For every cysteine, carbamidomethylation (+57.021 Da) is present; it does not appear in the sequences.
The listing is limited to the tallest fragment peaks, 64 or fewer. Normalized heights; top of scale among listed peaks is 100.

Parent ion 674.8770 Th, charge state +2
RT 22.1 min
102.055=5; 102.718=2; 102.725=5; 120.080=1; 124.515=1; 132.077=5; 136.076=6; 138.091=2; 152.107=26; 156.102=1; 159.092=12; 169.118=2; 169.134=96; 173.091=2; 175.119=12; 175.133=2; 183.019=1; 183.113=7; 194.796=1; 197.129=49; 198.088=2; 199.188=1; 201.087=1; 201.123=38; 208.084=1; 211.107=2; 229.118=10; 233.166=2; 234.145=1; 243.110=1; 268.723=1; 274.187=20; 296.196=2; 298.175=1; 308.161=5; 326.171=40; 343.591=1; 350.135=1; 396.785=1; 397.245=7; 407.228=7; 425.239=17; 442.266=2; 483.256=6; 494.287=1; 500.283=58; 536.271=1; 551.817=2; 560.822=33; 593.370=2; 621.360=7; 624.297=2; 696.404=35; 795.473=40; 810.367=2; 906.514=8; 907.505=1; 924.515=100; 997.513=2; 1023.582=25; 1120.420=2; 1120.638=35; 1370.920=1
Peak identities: {"y1": 175.119, "y2": 274.187, "y4": 500.283, "y5": 696.404, "y6": 795.473, "y7": 924.515, "y8": 1023.582, "y9": 1120.638, "y9++": 560.822, "b2": 229.118, "b3": 326.171, "b4": 425.239, "y4-NH3": 483.256, "y9-H2O++": 551.817, "b2-H2O": 211.107, "b3-H2O": 308.161, "b4-H2O": 407.228, "b5-H2O": 536.271, "a1": 102.055, "a2": 201.123, "a3": 298.175, "a4": 397.245, "int VP-CO": 169.134, "int VP": 197.129, "int VK[Crotonyl]": 296.196, "int PVEVK[Crotonyl]": 621.360}
Best candidate: EVPVEVK[Crotonyl]PEVR (very high)
Modified residues: crotonylation on K7 | Calculated monoisotopic mass: 1347.7398 Da | Precursor mass error: -0.3 ppm | Share of listed intensity explained: 85% | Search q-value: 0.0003 | Protein match: Autonomous glycyl radical cofactor (grcA, P68067) | Position in protein: 56-66 | Organism: Escherichia coli | Residues the ladder does not order: E1-V2, P8-E9

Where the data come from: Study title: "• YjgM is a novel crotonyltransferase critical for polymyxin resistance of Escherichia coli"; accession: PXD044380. The sample was prepared from Escherichia coli. Sample conditions: material: whole-cell protein; genotype: wild type; extract: crotonyl-lysine peptide enrichment. Digested with trypsin. Measured on Q Exactive (HCD).